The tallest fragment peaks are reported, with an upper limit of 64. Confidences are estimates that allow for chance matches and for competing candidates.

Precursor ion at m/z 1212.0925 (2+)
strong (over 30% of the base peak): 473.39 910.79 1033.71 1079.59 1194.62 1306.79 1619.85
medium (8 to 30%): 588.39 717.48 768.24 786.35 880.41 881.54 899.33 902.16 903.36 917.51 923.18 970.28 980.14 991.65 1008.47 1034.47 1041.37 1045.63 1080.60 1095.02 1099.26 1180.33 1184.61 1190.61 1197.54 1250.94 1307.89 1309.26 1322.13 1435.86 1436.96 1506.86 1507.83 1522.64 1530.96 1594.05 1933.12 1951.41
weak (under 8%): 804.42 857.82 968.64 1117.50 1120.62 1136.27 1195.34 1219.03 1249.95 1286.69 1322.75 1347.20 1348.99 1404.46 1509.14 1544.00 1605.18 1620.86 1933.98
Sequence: TEELISPC(cam)ALSM(ox)STGPENKKSK - highly likely
Molecular formula: C100H171N27O38S2 | Calculated mass: 2422.1720 Da | Share of listed intensity explained: 14% | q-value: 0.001 | Protein match: Muscular LMNA-interacting protein (MLIP, Q5VWP3) | Position in protein: 718-739 | Species: Homo sapiens
Peak labels:
m/z 473.39: b4+
m/z 910.79: y17-H2O++
m/z 1348.99: b12+
m/z 1435.86: b13+
m/z 1436.96: b13+ 13C
m/z 1594.05: b15+
m/z 1933.12: y18-H2O+

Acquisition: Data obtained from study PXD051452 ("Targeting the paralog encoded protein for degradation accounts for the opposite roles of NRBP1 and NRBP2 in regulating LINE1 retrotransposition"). Biological source: Homo sapiens. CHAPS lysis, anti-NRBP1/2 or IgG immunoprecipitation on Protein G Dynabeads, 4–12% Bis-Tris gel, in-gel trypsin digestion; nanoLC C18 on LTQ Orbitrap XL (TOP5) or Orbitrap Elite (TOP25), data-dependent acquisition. Conditions of this sample: strain: MCF-7; material: cells; extract: immunoprecipitate, in-gel trypsin digest. Proteins were proteolysed with trypsin. Expect fragment mass errors of up to 0.5 m/z.